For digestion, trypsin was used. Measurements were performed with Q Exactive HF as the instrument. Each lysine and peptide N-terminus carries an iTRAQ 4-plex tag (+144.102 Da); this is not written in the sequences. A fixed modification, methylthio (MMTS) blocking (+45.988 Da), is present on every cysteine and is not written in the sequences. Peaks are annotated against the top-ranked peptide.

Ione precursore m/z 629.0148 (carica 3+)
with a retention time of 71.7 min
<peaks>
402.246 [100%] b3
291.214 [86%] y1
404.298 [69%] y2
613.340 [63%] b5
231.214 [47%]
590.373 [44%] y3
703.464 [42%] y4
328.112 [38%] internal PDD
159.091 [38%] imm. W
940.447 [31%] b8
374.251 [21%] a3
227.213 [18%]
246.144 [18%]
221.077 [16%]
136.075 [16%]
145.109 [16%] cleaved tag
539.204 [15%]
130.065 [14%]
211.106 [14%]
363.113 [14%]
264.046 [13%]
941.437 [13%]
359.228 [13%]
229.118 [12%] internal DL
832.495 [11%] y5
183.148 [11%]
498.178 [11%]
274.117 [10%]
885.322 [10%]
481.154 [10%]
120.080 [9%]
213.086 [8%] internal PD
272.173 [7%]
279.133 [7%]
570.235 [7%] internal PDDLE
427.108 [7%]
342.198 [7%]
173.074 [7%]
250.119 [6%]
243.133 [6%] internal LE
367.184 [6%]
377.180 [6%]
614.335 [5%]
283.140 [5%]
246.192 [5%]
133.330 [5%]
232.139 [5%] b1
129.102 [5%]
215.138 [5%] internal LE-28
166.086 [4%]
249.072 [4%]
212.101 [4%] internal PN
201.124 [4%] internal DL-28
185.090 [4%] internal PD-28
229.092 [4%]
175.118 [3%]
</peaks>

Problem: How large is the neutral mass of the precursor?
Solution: Take the m/z, subtract 1.00728, multiply what remains by 3, and you get 1884.023 Da.

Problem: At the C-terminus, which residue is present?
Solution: Lysine, symbol K.

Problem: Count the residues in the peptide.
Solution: The peptide is 14 residues long.

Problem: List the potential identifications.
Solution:
1. SAVPNPDDLELWLK | almost certain

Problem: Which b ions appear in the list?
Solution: b1, b3, b5 and b8.

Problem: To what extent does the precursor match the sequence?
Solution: The computed m/z is 629.0152; the error is therefore -0.6 ppm.